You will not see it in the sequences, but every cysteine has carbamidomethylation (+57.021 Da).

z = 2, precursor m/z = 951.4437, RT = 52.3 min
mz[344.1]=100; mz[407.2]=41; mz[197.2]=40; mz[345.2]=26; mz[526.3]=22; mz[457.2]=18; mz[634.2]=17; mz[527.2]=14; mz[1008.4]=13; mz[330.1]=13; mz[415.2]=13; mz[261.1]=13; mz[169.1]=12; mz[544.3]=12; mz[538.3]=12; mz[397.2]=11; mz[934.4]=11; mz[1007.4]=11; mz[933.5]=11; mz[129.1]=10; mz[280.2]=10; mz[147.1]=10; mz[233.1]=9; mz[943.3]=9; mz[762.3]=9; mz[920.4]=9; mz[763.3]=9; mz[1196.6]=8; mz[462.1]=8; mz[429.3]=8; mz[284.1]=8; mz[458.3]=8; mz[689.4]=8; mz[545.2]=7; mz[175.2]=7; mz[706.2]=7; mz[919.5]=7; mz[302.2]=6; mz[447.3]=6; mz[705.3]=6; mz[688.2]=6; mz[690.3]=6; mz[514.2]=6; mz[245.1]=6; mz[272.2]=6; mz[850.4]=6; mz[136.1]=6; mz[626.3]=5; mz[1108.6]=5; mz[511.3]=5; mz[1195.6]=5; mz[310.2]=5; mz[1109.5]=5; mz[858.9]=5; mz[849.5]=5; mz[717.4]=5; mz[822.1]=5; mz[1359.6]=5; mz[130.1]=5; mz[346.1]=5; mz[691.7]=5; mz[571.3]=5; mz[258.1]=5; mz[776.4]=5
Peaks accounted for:
mz,ion
129.1,y1-H2O
136.1,Y immonium
147.1,y1
169.1,a2
197.2,b2
258.1,y2-H2O
344.1,b3
429.3,a4
457.2,b4
458.3,b4 isotope
526.3,b5-H2O
544.3,b5
634.2,y6
689.4,b6-H2O
705.3,y7
762.3,y8
776.4,b7-H2O
849.5,y9
933.5,y10-NH3
934.4,b9-H2O
1007.4,y11
1108.6,y12
1195.6,y13
Suggested sequence: (+26.02)-VAM(+15.99)LSYSTGTSGAGSDVEK
P(correct): 0.90
Also possible: none close
Theoretical neutral mass: 1900.8724 Da
Bonds covered: 12 of 18
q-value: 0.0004
Observed mass: 1900.873 Da

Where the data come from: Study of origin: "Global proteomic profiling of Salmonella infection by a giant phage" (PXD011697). Species sampled: Salmonella phage SPN3US. Sample details: material: cells; medium: M9CA medium with glucose. Cleaved with trypsin. Spectra from Orbitrap Fusion Lumos. Fragment tolerance: 0.5 m/z.